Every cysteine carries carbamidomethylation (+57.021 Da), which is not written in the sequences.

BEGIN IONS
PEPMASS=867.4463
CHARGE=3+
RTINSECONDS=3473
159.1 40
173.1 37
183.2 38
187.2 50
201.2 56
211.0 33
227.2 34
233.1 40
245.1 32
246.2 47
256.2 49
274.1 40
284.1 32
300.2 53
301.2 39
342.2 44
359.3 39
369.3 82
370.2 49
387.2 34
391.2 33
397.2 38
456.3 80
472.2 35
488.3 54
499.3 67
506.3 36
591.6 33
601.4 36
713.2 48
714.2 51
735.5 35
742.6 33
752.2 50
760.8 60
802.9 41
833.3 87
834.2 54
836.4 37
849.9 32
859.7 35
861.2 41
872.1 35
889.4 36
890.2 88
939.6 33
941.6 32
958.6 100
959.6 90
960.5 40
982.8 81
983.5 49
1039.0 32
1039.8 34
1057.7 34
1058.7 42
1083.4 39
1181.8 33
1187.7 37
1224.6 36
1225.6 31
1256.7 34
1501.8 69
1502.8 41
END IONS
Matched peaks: 958.6 -> y8+, 833.3 -> y14++, 982.8 -> y17++, 1501.8 -> y13+, 187.2 -> b2+, 246.2 -> y2+ or a3+, 1502.8 -> y13+ iso1, 159.1 -> a2+, 274.1 -> b3+, 889.4 -> y15++, 1057.7 -> y9+, 1039.0 -> y18++
Suggested sequence: EGSYSISVLYGEEEVPRSPFKVK
Certainty: near certain, 99%
Backbone bonds with an ion: 9 of 22; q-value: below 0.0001; Protein match: Filamin-A (Flna, Q8BTM8); Location: 1516-1538; Taxon: Mus musculus

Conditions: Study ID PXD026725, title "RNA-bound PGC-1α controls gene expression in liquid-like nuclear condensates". Derived from Mus musculus. Digested with trypsin. The fragment scans are low resolution (about ±0.5 m/z).